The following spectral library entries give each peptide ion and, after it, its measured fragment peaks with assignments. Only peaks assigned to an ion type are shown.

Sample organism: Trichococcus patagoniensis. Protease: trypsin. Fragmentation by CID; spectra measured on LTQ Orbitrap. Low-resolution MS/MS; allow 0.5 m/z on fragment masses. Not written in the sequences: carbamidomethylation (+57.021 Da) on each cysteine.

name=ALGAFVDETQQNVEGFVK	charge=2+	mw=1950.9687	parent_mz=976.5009
| mass | RA | annotation |
| ---: | ---: | ---: |
| 450.31 | 301 | y4 |
| 460.13 | 348 | b5 |
| 579.21 | 605 | y5 |
| 792.60 | 477 | y7 |
| 884.71 | 471 | y16²⁺ |
| 886.30 | 250 | b9-H2O |
| 920.44 | 832 | y8 |
| 1032.36 | 583 | b10 |
| 1048.40 | 544 | y9 |
| 1149.40 | 215 | y10 |
| 1274.72 | 273 | b12 |
| 1278.61 | 467 | y11 |
| 1393.46 | 1000 | y12 |
| 1394.35 | 879 | y12 M+1 |
| 1492.48 | 479 | y13 |
| 1493.64 | 431 | y13 M+1 |
| 1706.85 | 219 | b16 |
| 1707.76 | 264 | b16 M+1 |
Reliability: firm